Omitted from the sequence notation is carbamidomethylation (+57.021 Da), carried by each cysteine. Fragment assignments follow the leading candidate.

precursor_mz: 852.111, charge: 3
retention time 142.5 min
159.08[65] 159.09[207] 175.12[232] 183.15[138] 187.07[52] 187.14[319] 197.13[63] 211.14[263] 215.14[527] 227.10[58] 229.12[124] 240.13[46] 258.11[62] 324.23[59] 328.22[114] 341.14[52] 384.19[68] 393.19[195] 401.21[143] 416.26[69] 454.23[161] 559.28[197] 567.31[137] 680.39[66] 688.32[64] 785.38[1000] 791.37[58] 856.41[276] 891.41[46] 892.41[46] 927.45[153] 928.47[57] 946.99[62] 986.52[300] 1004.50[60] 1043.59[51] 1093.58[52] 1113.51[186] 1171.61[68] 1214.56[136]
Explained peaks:
y1 175.12
y3 401.21
y5 559.28
y6 688.32
y7 785.38
y7++ 393.19
y8 856.41
y9 927.45
y11 1113.51
y12 1214.56
b2 215.14
b3 328.22
y3-NH3 384.19
b2-H2O 197.13
a2 187.14
internal TG 159.08
internal LP-CO 183.15
internal AD 187.07
internal LP 211.14
internal PE 227.10
internal DL 229.12
internal AAP 240.13
internal GEA 258.11
internal LLP 324.23
internal PLIGAD 567.31
Imm-W 159.09
ID: TLLPLIGADLWFTGEAAPEGTPER
Probability: 90%
Elemental formula: C117H180N28O36
Calculated mass: 2553.3115 Da
Cleavages seen: 11 of 23
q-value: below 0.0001
Protein: Penicillin amidase family protein (SPO2078, Q5LRP7)
Protein positions: 566-589
Order not fixed by the main ion series: T1-L2, P4-F12, G14-E15, G20-T21, P22-E23

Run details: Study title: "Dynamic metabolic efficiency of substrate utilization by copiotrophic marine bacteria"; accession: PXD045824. The study covers Alteromonas macleodii and Ruegeria pomeroyi DSS-3. Two copiotrophic marine bacteria, Ruegeria pomeroyi DSS-3 and Alteromonas macleodii MIT1002, were grown in batch culture on glucose, acetate, or both at equal carbon equivalents. Growth, uptake, respiration and gene and protein expression were followed through the growth cycle to understand determinants of bacterial growth and carbon use efficiency. Proteomes of biological triplicates were measured by label-free LC-MS/MS. Conditions of this sample: strain: DSS-3; material: cells; medium: acetate. Protein cleavage by trypsin. The measurements were made on Orbitrap Fusion.